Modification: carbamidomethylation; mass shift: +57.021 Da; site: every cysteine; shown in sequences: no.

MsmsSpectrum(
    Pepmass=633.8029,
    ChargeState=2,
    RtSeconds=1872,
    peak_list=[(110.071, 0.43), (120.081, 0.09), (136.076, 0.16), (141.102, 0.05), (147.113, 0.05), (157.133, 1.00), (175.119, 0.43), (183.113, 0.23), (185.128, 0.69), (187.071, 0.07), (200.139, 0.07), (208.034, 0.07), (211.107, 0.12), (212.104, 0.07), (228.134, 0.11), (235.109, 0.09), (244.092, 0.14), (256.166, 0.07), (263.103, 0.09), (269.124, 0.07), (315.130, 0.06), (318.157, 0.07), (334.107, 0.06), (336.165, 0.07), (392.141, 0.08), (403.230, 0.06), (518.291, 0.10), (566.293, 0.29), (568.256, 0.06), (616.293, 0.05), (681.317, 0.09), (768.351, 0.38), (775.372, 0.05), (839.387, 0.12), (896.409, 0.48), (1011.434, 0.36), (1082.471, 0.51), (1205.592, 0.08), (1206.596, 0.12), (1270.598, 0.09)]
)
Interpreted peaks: 136.076: Imm-Y; 157.133: a2; 175.119: y1; 185.128: b2; 187.071: int. AD; 244.092: int. ADG; 256.166: b3; 315.130: int. ADGA; 403.230: y3; 566.293: y4; 681.317: y5; 768.351: y6; 839.387: y7; 896.409: y8; 1011.434: y9; 1082.471: y10
Top hit: ALADGASDYLDR (99%)
Mods: none
Calculated monoisotopic mass: 1265.5888 Da
Intensity explained: 67%
Cleavages seen: 9 of 11
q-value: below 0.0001
Neutral mass: 1265.591 Da
Residues whose order the peaks leave open: A1-L2, L10-D11

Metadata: The enzyme used for digestion was trypsin. Instrument used: Q Exactive. Fragmentation used: HCD.